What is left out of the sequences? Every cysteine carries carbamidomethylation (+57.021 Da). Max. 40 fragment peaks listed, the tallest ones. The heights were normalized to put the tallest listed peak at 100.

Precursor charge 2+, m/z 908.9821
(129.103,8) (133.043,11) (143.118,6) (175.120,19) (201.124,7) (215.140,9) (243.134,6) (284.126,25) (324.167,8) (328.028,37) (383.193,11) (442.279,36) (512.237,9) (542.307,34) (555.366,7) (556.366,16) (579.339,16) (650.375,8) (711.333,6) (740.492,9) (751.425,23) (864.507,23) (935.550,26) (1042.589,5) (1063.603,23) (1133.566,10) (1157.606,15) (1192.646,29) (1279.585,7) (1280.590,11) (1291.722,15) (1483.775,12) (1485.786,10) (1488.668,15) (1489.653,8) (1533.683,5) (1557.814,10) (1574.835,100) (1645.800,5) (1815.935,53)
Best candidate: IEPGEVEQALTAHPAVR (confidence 99%)
Modified residues: none
Intensity explained: 56%
Bond coverage: 11 of 16
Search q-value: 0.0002
Protein match: Tyrocidine synthase 3 (tycC3, A0ABY3YY77)
Matched peaks:
| m/z | ion |
|---|---|
| 1574.835 | y15 |
| 442.279 | y4 |
| 1192.646 | y11 |
| 935.550 | y9 |
| 284.126 | int EPG |
| 1063.603 | y10 |
| 751.425 | y7 |
| 864.507 | y8 |
| 175.120 | y1 |
| 579.339 | y5 |
| 1291.722 | y12 |
| 383.193 | int PGEV |
| 1557.814 | y15-NH3 |
| 512.237 | int PGEVE |
| 215.140 | a2 |
| 650.375 | y6 |
| 243.134 | b2 |

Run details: Species: Streptomyces rimosus subsp. rimosus. Experimental condition: material: cells. Digested with trypsin. Instrument of acquisition: Q Exactive HF. Fragment m/z values are singly charged equivalents where a charge could be assigned, and as recorded otherwise.